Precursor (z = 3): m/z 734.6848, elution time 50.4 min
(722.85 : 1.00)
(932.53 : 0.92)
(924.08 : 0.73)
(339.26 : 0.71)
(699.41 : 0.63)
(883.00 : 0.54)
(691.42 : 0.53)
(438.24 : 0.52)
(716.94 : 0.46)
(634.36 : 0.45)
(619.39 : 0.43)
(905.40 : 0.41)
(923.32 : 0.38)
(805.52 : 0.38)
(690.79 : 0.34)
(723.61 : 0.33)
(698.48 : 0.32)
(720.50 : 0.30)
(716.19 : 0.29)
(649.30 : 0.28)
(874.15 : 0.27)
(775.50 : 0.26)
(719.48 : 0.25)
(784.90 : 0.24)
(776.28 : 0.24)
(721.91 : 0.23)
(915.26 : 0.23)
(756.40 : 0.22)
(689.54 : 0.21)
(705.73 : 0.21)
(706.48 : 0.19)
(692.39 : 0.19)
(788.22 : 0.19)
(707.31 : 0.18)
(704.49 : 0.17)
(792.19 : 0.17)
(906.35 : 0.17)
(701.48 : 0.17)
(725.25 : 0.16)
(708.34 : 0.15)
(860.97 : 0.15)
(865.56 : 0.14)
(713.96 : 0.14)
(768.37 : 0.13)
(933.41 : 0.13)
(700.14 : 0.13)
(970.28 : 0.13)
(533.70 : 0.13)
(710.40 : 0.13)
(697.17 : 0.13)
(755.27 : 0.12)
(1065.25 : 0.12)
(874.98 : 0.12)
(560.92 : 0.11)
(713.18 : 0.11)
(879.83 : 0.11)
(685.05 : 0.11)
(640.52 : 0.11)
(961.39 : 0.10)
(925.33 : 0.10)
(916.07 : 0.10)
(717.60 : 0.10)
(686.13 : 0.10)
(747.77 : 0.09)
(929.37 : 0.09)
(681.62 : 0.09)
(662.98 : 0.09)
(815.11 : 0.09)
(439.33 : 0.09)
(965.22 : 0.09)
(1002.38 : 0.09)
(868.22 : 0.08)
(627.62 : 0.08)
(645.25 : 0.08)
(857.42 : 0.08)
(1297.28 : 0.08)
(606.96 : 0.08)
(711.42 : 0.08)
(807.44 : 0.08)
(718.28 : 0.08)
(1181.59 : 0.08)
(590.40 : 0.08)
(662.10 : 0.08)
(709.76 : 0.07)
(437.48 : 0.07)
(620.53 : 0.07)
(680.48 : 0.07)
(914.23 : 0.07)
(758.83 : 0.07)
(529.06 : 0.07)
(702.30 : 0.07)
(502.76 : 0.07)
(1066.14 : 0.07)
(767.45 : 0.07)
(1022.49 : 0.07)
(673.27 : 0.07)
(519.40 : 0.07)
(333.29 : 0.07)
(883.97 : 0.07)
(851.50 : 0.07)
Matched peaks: y(3) +GTR(+6) at 339.26, y(4) +V at 438.24, y(6) +PV at 634.36, y(7) +G at 691.42, y(8) +N at 805.52, y(10) +GC(cam) at 1022.49, y(12)^2 +C(cam)D at 649.30, y(13)^2 +I at 705.73, y(14)^2 +V at 755.27, y(16)^2 +PN at 860.97, y(17)^2 +H at 929.37, b(8) at 905.40, b(11)^2 +C(cam)DG at 619.39, b(12)^2 +C(cam) at 699.41, b(13)^2 +N at 756.40, b(14)^2 +G at 784.90, b(16)^2 +PV at 883.00, b(17)^2 +V at 932.53, b(18)^2 +G at 961.39, y(5)-H2O at 519.40, y(10)-H2O^2 at 502.76, y(4) 13C at 439.33, y(7) 13C at 692.39, b(8) 13C at 906.35
ID: NMVHPNVIC(cam)DGC(cam)NGPVVGTR(+6) (prob. 99%)
Molecular formula: C83[13C]6H146N30O29S3
Share of listed intensity explained: 39%
Bonds covered: 13 of 19
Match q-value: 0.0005
Protein: Sequestosome-1 (Sqstm1, Q64337)
Taxon: Mus musculus
Observed mass: 2201.033 Da
Stretches of unproven order: N1-V3, P5-N6, C9-D10, P15-V16, T19-R20

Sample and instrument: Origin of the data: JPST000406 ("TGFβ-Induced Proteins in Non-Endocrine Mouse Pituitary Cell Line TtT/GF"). The origin of the sample is Mus musculus. Proteolysis: trypsin. The data come from LTQ Orbitrap. Fragment masses are of low resolution, good to about 0.5 m/z.